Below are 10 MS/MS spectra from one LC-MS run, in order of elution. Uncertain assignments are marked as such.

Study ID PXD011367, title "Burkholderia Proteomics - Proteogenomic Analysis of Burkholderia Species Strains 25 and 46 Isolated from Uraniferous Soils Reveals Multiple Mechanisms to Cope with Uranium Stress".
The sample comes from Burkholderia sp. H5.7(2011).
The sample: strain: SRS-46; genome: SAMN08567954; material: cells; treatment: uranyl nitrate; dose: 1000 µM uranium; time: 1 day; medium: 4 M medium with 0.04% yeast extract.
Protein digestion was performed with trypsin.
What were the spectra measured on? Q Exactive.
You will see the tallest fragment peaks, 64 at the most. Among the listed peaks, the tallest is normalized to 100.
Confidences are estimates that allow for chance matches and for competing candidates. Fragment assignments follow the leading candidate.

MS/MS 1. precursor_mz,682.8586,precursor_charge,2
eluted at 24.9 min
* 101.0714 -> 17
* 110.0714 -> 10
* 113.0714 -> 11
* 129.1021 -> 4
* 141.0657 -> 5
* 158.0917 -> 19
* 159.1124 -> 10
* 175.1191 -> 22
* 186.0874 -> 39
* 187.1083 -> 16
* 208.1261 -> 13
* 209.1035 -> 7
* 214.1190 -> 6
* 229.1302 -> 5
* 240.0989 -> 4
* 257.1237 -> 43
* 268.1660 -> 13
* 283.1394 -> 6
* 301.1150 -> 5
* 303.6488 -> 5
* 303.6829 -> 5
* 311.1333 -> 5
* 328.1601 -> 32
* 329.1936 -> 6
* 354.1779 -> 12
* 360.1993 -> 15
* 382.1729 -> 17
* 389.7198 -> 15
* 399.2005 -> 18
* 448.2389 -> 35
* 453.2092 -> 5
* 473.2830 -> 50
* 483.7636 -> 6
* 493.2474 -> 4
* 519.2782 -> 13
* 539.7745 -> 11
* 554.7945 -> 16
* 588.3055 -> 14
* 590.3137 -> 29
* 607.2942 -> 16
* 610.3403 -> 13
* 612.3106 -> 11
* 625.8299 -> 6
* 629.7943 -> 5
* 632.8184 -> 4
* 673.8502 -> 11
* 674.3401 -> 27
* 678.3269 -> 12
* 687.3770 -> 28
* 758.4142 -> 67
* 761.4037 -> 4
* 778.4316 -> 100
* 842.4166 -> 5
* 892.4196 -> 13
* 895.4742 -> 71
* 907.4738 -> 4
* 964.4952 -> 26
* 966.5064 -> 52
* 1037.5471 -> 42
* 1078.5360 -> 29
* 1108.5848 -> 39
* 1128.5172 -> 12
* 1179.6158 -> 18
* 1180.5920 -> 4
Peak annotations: 101.0714 is imm(Q), 110.0714 is imm(H), 158.0917 is y1-NH3, 159.1124 is a2, 175.1191 is y1, 187.1083 is b2, 268.1660 is b3-H2O, 301.1150 is NGE internal, 360.1993 is y3, 389.7198 is y7^2, 473.2830 is y4, 539.7745 is y10^2, 610.3403 is y5, 632.8184 is y12^2, 673.8502 is parent-NH3^2, 761.4037 is y7-NH3, 778.4316 is y7, 907.4738 is y8, 964.4952 is y9, 1078.5360 is y10
Candidates:
#1 VSVNGEPAHIGQR as its M+1 isotope (confidence 99%)
Modifications: none
Backbone bonds with an ion: 10 of 12
Neutral mass: 1363.703 Da (M+1 peak)
Order not shown by the fragments: P7-A8, G11-Q12

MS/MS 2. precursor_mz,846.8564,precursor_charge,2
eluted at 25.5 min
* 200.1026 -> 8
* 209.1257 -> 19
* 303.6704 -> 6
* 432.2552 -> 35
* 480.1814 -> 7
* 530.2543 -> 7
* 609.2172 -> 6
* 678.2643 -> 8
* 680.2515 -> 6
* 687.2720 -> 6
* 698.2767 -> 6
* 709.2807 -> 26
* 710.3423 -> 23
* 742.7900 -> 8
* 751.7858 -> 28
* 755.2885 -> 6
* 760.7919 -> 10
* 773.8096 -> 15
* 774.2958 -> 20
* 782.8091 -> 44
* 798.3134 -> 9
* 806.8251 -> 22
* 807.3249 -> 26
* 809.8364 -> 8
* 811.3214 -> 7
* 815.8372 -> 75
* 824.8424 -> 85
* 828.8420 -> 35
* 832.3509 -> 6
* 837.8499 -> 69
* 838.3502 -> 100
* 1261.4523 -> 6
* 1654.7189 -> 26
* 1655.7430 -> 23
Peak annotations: 200.1026 is b2, 432.2552 is y3, 480.1814 is b4, 530.2543 is y4-NH3, 609.2172 is b5, 680.2515 is b6, 709.2807 is b12^2, 710.3423 is y5, 773.8096 is b13^2, 811.3214 is y13^2, 837.8499 is parent-H2O^2, 838.3502 is parent-NH3^2, 1261.4523 is b11
Candidates:
#1 AQIEEATSDYDREK + a calcium ion in place of two protons (+37.947 Da) (site open) (confidence 90%)
Neutral mass: 1691.698 Da

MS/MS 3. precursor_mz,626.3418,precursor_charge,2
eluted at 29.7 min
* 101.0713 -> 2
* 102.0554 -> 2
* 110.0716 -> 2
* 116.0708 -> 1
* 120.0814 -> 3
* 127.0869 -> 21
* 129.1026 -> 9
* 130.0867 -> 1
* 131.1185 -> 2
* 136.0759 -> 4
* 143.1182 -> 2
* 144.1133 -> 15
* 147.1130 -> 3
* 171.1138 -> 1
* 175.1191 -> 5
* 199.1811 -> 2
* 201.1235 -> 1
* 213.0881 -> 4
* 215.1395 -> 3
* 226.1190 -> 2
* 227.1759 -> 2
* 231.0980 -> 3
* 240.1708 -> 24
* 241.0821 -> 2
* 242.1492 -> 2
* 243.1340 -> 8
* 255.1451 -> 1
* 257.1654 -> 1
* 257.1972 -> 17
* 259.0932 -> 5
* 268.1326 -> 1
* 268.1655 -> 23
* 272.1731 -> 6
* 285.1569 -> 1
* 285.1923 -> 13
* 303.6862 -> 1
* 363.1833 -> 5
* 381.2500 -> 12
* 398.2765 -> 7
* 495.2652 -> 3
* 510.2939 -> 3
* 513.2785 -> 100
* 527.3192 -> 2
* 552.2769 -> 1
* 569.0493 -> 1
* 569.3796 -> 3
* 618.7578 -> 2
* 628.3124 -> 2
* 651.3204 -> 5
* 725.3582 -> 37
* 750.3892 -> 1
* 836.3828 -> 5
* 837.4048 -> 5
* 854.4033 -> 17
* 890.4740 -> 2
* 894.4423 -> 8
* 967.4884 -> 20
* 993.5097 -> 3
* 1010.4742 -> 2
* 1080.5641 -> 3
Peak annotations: 102.0554 is imm(E), 144.1133 is a1, 175.1191 is y1, 199.1811 is LI-CO internal, 213.0881 is PD internal, 215.1395 is IE-CO internal, 227.1759 is LI internal, 243.1340 is IE internal, 255.1451 is y2-NH3, 257.1972 is a2, 268.1655 is b2-NH3, 272.1731 is y2, 285.1923 is b2, 303.6862 is b5-H2O^2, 363.1833 is y7^2, 381.2500 is b3-NH3, 398.2765 is b3, 495.2652 is y5-H2O, 510.2939 is b4-NH3, 513.2785 is y5, 527.3192 is b4, 725.3582 is y7, 836.3828 is y8-H2O, 854.4033 is y8, 967.4884 is y9, 1080.5641 is y10
Candidates:
#1 K[Carbamyl]LIEPDPGSPR (confidence 85%)
Modifications: carbamylation on K1
Backbone bonds with an ion: 7 of 10
Neutral mass: 1250.669 Da
Order not shown by the fragments: P5-D6, P7-S9

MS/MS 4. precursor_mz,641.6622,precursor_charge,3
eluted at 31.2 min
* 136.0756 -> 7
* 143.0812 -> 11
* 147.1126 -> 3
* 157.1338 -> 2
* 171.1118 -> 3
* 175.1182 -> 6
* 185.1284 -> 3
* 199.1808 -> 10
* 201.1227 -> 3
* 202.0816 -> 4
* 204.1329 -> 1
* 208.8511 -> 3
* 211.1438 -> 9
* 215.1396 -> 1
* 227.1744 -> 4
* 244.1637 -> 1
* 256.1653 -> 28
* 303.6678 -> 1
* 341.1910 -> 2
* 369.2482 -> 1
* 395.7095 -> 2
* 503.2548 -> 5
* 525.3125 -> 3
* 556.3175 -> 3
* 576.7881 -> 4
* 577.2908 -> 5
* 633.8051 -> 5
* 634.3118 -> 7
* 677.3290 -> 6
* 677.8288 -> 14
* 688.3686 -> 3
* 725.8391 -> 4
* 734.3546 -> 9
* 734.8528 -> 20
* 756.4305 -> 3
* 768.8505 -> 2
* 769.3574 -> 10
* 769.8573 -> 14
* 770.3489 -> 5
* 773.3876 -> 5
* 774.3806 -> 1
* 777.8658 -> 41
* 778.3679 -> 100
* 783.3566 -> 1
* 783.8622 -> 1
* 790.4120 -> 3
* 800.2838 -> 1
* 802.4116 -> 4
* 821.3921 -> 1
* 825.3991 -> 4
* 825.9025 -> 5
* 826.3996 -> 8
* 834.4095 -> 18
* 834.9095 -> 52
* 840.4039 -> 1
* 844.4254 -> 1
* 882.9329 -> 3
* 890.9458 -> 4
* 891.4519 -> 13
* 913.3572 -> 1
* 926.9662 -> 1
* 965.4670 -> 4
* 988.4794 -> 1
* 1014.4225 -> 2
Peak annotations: 143.0812 is b2, 175.1182 is y1, 256.1653 is b3, 303.6678 is y5^2, 369.2482 is b4, 395.7095 is y7^2, 503.2548 is y10^2, 576.7881 is y11^2, 577.2908 is y11^2 13C, 633.8051 is y12^2, 634.3118 is y12^2 13C, 677.3290 is y13^2, 725.8391 is y14-NH3^2, 734.3546 is y14^2, 768.8505 is y15-H2O^2, 769.3574 is y15-NH3^2, 769.8573 is y15-NH3^2 13C, 773.3876 is y7-NH3, 777.8658 is y15^2, 790.4120 is y7, 825.3991 is y16-H2O^2, 825.9025 is y16-H2O^2 13C, 826.3996 is y16-H2O^2 13C2, 834.4095 is y16^2, 844.4254 is y8-NH3, 890.9458 is y17^2, 988.4794 is y10-NH3
Candidates:
#1 AALLSNSNFGSAPSSSSR[Methyl]R (confidence 85%)
Modifications: methylation on R18
Backbone bonds with an ion: 11 of 18
Neutral mass: 1921.965 Da
Order not shown by the fragments: G10-A12, P13-S14, S15-R18

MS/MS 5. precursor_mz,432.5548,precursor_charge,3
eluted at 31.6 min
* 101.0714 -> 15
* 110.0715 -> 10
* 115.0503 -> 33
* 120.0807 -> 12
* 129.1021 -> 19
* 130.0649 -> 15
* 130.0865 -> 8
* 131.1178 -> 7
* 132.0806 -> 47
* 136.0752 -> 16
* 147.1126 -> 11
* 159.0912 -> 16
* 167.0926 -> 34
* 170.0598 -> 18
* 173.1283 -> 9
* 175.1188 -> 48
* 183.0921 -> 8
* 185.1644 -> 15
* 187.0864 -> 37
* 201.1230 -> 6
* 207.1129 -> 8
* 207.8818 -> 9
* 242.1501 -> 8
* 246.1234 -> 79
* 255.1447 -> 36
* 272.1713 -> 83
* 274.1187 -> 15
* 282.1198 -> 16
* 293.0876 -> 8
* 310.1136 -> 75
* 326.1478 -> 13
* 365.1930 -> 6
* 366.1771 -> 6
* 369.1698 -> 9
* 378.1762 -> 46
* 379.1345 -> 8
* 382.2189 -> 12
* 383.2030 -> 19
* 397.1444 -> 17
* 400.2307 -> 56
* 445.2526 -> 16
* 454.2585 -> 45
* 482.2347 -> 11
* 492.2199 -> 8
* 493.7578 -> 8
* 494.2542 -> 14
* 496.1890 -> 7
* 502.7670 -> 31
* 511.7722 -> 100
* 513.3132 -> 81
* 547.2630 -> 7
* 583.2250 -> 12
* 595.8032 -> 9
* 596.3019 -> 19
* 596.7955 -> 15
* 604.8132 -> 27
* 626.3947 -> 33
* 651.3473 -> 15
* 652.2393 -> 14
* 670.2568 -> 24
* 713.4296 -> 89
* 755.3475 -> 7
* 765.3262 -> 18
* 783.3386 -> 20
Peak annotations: 101.0714 is imm(Q), 110.0715 is imm(H), 159.0912 is imm(W), 173.1283 is SI-CO internal, 175.1188 is y1, 201.1230 is SI internal, 242.1501 is IQ internal, 246.1234 is a2, 255.1447 is y2-NH3, 272.1713 is y2, 274.1187 is b2, 282.1198 is H[Carbamidomethyl]S internal, 310.1136 is DH[Carbamidomethyl] internal, 379.1345 is DH[Carbamidomethyl]S-H2O internal, 382.2189 is y3-H2O, 383.2030 is y3-NH3, 397.1444 is DH[Carbamidomethyl]S internal, 400.2307 is y3, 445.2526 is y7-H2O^2, 454.2585 is y7^2, 502.7670 is y8-H2O^2, 511.7722 is y8^2, 513.3132 is y4, 583.2250 is b4, 595.8032 is y9-H2O^2, 596.3019 is y9-NH3^2, 604.8132 is y9^2, 626.3947 is y5, 670.2568 is b5, 713.4296 is y6, 755.3475 is a6, 765.3262 is b6-H2O, 783.3386 is b6
Candidates:
#1 SWDH[Carbamidomethyl]SIIQPR (confidence 60%)
#2 SWDH[Carbamidomethyl]SILQPR (confidence 15%)
The sequence fits with Ile and with Leu.
Neutral mass: 1294.643 Da

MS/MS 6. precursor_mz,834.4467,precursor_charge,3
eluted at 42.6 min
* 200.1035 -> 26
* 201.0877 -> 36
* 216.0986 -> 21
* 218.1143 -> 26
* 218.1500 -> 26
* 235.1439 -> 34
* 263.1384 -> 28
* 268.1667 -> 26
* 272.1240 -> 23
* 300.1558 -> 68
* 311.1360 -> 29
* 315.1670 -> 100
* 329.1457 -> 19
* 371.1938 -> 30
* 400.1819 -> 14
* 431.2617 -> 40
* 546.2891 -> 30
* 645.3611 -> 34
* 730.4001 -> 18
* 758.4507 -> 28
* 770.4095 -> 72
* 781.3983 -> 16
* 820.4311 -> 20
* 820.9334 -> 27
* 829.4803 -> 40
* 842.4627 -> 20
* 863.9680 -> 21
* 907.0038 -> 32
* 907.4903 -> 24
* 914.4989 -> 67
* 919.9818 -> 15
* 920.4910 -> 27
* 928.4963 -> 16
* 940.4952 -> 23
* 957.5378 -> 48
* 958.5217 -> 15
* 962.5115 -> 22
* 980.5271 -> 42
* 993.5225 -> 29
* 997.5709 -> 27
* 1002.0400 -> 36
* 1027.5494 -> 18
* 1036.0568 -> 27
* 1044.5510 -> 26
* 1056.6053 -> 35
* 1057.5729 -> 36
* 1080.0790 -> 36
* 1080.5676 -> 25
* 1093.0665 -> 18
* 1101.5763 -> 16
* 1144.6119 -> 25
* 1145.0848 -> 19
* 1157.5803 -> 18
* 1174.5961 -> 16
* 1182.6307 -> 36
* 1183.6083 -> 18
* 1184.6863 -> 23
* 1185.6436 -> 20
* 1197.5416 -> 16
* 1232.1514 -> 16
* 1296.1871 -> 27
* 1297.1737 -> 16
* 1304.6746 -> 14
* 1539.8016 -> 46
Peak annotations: 218.1500 is y2, 272.1240 is AEA internal, 300.1558 is b3, 311.1360 is EAQ-H2O internal, 329.1457 is EAQ internal, 371.1938 is b4, 400.1819 is AEAQ internal, 431.2617 is y4, 546.2891 is y5, 645.3611 is y6, 758.4507 is y7, 829.4803 is y8, 863.9680 is y15^2, 919.9818 is b16-H2O^2, 920.4910 is b16-H2O^2 13C, 928.4963 is y16^2, 957.5378 is y9, 993.5225 is y17-NH3^2, 1002.0400 is y17^2, 1056.6053 is y10, 1101.5763 is y19^2, 1157.5803 is y20-NH3^2, 1184.6863 is y11
Candidates:
#1 VAEAQFEEQNK[Carbamyl]KVQALVDNVAK (confidence 65%)
#2 VAEAQFEEQNKK[Carbamyl]VQALVDNVAK (confidence 20%)
Same sequence; the site is what is uncertain.
Neutral mass: 2500.318 Da

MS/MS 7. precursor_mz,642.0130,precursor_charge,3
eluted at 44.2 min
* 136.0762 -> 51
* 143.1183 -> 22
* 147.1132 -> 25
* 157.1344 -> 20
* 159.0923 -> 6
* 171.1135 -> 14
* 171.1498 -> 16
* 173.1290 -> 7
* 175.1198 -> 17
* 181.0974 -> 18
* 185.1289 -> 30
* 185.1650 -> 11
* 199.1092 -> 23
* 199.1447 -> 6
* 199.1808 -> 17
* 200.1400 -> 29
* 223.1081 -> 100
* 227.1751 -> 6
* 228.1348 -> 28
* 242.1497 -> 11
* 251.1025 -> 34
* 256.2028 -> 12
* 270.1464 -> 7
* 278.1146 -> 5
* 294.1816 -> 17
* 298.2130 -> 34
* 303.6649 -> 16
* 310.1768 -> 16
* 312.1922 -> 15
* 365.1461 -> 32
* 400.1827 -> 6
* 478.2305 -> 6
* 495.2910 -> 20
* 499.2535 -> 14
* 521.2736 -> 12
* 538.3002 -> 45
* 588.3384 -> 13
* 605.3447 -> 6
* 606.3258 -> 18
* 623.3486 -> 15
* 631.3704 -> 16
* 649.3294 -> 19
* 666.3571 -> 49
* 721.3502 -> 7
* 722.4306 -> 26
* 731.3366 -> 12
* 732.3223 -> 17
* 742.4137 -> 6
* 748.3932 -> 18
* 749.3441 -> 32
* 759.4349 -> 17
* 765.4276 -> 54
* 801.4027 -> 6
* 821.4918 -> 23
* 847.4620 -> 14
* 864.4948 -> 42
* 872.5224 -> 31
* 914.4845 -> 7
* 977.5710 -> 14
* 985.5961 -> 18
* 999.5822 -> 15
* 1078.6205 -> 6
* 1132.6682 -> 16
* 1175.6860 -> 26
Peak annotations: 136.0762 is imm(Y), 147.1132 is y1, 171.1135 is PT-CO internal, 171.1498 is VV-CO internal, 181.0974 is PT-H2O internal, 199.1092 is PT internal, 199.1447 is VV internal, 200.1400 is NI-CO internal, 223.1081 is a2, 228.1348 is NI internal, 251.1025 is b2, 278.1146 is YN internal, 294.1816 is PTI-H2O internal, 310.1768 is y2, 312.1922 is PTI internal, 365.1461 is b3, 400.1827 is NIDG internal, 478.2305 is b4, 521.2736 is y4-NH3, 538.3002 is y4, 588.3384 is y10^2, 649.3294 is y5-NH3, 666.3571 is y5, 721.3502 is a7, 731.3366 is b7-H2O, 732.3223 is b7-NH3, 748.3932 is y6-NH3, 749.3441 is b7, 765.4276 is y6, 847.4620 is y7-NH3, 864.4948 is y7, 977.5710 is y8, 1078.6205 is y9, 1175.6860 is y10
Candidates:
#1 SYNIDGVPTIVVQGK[Carbamyl]YK (confidence 90%)
Modifications: carbamylation on K15
Backbone bonds with an ion: 12 of 16
Neutral mass: 1923.017 Da
Order not shown by the fragments: S1-Y2, D5-V7, G14-K15

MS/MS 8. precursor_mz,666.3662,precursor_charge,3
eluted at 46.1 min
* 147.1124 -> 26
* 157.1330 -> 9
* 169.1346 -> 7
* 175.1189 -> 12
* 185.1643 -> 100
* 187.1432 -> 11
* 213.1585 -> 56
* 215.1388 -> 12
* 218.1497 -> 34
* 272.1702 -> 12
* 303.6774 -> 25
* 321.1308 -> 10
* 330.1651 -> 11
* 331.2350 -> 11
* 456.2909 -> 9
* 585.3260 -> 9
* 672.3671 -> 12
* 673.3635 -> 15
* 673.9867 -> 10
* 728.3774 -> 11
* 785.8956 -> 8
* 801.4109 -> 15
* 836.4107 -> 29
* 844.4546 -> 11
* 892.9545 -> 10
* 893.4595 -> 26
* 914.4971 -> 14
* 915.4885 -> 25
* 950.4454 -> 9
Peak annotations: 147.1124 is y1, 185.1643 is a2, 187.1432 is IT-CO internal, 213.1585 is b2, 215.1388 is IT internal, 218.1497 is y2, 330.1651 is ITD internal, 331.2350 is y3, 728.3774 is y12^2, 785.8956 is y13^2, 836.4107 is y14^2, 892.9545 is y15^2, 914.4971 is y7
Candidates:
#1 LVITDLEGNQH[Carbamidomethyl]EFLIAK (confidence 45%)
#2 LVITDLEGNQHE[Carbamidomethyl]FLIAK (confidence 25%)
Same sequence; the site is what is uncertain.
Neutral mass: 1996.077 Da

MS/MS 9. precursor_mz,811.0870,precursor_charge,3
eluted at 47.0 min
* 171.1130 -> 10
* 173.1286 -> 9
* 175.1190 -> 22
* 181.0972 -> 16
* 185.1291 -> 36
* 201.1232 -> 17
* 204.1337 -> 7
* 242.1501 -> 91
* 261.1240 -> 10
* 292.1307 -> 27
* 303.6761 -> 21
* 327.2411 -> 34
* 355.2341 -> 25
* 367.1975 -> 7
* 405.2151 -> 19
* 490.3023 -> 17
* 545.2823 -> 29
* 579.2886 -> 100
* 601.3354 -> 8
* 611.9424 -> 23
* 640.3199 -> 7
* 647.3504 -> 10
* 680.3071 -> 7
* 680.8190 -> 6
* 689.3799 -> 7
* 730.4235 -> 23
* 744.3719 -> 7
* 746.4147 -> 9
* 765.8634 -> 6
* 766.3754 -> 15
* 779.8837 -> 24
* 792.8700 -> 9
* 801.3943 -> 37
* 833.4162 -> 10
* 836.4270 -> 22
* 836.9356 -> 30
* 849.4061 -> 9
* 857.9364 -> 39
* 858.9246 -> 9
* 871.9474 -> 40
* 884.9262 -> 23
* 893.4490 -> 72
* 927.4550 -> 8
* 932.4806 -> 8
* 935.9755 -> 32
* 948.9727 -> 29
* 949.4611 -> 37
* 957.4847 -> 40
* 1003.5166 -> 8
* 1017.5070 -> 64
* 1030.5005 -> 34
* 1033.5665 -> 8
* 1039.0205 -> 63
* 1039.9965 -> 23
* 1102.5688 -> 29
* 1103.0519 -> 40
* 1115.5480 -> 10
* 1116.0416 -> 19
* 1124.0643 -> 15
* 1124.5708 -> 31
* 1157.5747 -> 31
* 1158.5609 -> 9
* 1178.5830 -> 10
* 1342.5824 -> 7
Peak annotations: 171.1130 is LG internal, 175.1190 is y1, 185.1291 is b2, 242.1501 is b3, 292.1307 is YQ internal, 327.2411 is a4, 355.2341 is b4, 405.2151 is LYQ internal, 545.2823 is y4, 579.2886 is y9^2, 680.3071 is y11^2, 765.8634 is y12^2, 792.8700 is y13-NH3^2, 801.3943 is y13^2, 849.4061 is y14-NH3^2, 857.9364 is y14^2, 884.9262 is y15-NH3^2, 893.4490 is y15^2, 948.9727 is y16-NH3^2, 957.4847 is y16^2, 1030.5005 is y17-NH3^2, 1039.0205 is y17^2, 1115.5480 is y19-NH3^2, 1116.0416 is y19-NH3^2 13C, 1124.0643 is y19^2, 1124.5708 is y19^2 13C, 1157.5747 is y9, 1342.5824 is y11-NH3
Candidates:
#1 ALGLYQALAK[Carbamyl]SDPTREEPWSR (confidence 85%)
Modifications: carbamylation on K10
Backbone bonds with an ion: 12 of 20
Neutral mass: 2430.239 Da
Order not shown by the fragments: A1-L2, S11-D12, P13-E17, P18-S20

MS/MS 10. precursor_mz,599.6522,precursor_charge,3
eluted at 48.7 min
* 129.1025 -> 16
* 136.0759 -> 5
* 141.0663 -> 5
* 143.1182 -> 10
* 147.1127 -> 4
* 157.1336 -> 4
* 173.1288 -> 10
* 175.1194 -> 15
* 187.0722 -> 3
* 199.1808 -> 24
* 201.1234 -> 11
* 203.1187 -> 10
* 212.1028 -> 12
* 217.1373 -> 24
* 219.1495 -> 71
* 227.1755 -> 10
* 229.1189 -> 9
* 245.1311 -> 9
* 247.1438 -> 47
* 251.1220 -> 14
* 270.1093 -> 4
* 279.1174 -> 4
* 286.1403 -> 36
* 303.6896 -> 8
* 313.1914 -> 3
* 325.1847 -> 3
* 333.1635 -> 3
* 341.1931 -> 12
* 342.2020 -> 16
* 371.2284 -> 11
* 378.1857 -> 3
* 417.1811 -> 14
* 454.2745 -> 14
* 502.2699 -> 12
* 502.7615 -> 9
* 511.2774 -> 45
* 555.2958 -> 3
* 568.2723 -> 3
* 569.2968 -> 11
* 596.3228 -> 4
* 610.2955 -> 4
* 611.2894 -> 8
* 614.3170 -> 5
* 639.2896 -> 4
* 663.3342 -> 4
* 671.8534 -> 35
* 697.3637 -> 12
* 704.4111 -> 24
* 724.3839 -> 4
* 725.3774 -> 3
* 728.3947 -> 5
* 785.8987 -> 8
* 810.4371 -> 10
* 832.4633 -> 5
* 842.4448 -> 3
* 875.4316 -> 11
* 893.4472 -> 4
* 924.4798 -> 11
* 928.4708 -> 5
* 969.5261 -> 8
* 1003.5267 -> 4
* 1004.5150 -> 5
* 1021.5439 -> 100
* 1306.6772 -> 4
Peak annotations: 129.1025 is y1-H2O, 147.1127 is y1, 201.1234 is LD-CO internal, 212.1028 is PN internal, 217.1373 is ML-CO internal, 219.1495 is a2, 229.1189 is LD internal, 245.1311 is ML internal, 247.1438 is b2, 251.1220 is FM-CO internal, 279.1174 is FM internal, 286.1403 is LDG internal, 325.1847 is LPN internal, 341.1931 is y2, 378.1857 is b3, 417.1811 is MLDG internal, 454.2745 is y3, 502.2699 is y8-H2O^2, 502.7615 is y8-NH3^2, 511.2774 is y8^2, 568.2723 is PNLQD internal, 569.2968 is y4, 596.3228 is y10^2, 697.3637 is y5, 810.4371 is y6, 924.4798 is y7, 1003.5267 is y8-H2O, 1004.5150 is y8-NH3, 1021.5439 is y8, 1306.6772 is y11
Candidates:
#1 VFMLDGLPNLQDLH[Carbamidomethyl]K (confidence 90%)
Modifications: carbamidomethylation on H14
Backbone bonds with an ion: 12 of 14
Neutral mass: 1795.935 Da
Order not shown by the fragments: V1-F2, G6-L7